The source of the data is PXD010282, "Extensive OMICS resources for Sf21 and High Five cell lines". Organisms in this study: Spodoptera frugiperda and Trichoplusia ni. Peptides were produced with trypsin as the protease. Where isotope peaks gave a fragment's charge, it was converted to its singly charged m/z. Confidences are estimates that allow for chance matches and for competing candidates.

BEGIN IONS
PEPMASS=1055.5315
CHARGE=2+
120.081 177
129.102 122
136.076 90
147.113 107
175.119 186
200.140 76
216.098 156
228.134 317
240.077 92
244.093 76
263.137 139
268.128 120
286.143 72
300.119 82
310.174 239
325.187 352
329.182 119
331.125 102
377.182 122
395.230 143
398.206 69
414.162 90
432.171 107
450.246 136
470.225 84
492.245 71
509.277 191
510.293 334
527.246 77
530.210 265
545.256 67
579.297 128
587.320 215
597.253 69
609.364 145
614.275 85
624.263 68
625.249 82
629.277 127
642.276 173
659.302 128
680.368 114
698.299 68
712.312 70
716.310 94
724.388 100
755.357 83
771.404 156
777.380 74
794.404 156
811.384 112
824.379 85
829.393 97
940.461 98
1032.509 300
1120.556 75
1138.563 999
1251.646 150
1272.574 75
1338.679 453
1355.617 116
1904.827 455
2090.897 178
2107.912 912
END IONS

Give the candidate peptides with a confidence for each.
  LNTSENISLPTSEDVSLYK: firm, 99%

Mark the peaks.
129.102 y1-H2O; 136.076 immonium Y; 147.113 y1; 200.140 a2; 228.134 b2; 268.128 internal PTS-H2O; 286.143 internal PTS; 310.174 y2; 329.182 b3; 331.125 internal SEN; 398.206 b4-H2O; 432.171 internal NTSE; 510.293 y4; 527.246 b5-H2O; 530.210 internal PTSED; 545.256 b5; 609.364 y5; 629.277 internal PTSEDV; 642.276 b6-NH3; 659.302 b6; 724.388 y6; 755.357 b7-NH3; 940.461 y8; 1120.556 y10-H2O; 1138.563 y10; 1251.646 y11; 1338.679 y12

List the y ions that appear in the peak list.
y1, y2, y4, y5, y6, y8, y10, y11 and y12.

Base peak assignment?
m/z 1138.563 is y10: the last 10 residues (PTSEDVSLYK), charge 1+.